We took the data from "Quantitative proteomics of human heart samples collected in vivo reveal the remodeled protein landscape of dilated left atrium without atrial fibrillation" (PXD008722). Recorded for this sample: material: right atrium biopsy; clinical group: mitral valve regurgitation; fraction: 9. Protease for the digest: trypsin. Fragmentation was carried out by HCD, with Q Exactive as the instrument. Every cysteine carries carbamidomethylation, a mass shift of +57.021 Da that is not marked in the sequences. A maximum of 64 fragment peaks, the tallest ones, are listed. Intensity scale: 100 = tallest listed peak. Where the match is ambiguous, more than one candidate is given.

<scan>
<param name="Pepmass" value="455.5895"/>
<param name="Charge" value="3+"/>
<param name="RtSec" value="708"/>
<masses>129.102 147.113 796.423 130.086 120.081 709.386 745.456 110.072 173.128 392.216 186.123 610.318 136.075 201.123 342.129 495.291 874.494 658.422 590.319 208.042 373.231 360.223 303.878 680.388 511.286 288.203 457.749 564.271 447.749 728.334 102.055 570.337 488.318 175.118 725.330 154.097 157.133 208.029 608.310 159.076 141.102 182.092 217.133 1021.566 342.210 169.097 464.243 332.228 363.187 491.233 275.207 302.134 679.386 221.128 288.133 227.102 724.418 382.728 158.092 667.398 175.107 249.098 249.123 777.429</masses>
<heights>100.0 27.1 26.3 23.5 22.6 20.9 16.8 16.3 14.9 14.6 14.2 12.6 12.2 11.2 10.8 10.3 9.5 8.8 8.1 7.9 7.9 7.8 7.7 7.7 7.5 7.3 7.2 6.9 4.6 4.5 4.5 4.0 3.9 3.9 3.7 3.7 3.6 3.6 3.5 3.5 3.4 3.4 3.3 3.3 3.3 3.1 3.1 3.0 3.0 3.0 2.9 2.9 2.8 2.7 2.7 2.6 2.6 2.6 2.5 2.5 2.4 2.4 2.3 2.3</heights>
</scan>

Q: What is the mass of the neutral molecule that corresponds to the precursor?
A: 1363.747 Da; that is (m/z − 1.00728) times 3.

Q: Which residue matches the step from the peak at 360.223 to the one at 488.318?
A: The gap is 128.095, which matches lysine (K), residue mass 128.095.

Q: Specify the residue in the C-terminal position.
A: K, lysine.

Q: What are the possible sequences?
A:
1. GKGTFESGLKGGVK (0.99)

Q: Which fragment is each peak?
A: {"y1": 147.113, "y4": 360.223, "y5": 488.318, "y7": 658.422, "y8": 745.456, "y8^2": 373.231, "y9": 874.494, "y10": 1021.566, "y10^2": 511.286, "y12^2": 590.319, "b2": 186.123, "y1-H2O": 129.102, "y1-NH3": 130.086, "y4-H2O": 342.210, "b2-NH3": 169.097, "imm. E": 102.055, "imm. F": 120.081}

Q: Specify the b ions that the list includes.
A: b2.

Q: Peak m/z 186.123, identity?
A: m/z 186.123 is due to b2, that is, the first 2 residues (GK), charge 1+.

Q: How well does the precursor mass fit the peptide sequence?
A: A theoretical m/z of 455.5893 puts the error at +0.5 ppm.